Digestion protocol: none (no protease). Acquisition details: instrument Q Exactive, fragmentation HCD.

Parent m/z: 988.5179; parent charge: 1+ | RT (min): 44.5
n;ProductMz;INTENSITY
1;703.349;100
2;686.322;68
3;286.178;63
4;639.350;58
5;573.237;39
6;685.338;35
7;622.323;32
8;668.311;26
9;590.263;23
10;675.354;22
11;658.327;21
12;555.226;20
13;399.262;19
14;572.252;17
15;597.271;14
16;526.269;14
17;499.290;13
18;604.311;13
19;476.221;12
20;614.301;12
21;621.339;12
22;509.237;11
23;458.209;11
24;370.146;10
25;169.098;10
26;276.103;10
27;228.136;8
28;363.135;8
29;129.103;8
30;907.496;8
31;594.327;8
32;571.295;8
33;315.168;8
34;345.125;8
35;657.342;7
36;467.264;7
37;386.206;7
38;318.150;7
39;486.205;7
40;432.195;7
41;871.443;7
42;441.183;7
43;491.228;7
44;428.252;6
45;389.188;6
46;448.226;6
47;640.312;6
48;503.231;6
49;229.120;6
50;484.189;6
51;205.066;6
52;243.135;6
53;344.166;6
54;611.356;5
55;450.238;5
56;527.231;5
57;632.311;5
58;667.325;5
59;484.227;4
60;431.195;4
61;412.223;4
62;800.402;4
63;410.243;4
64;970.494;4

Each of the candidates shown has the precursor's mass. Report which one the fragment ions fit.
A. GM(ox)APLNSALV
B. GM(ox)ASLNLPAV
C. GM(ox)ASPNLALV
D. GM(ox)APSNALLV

Candidate B. Count the b and y ions that match: 3 for A, 10 for B, 4 for C and 3 for D.

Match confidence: confident
Peak identities:
169.098  internal PA
205.066  b2
228.136  internal LN
276.103  b3
286.178  y3
315.168  internal SLN
363.135  b4
386.206  internal ASLN
399.262  y4
412.223  b5-CH4SO
428.252  internal SLNL
448.226  a5
458.209  b5-H2O
476.221  b5
526.269  b6-CH4SO
572.252  b6-H2O
573.237  b6-NH3
590.263  b6
639.350  b7-CH4SO
675.354  a7
685.338  b7-H2O
686.322  b7-NH3
703.349  b7
800.402  b8
871.443  b9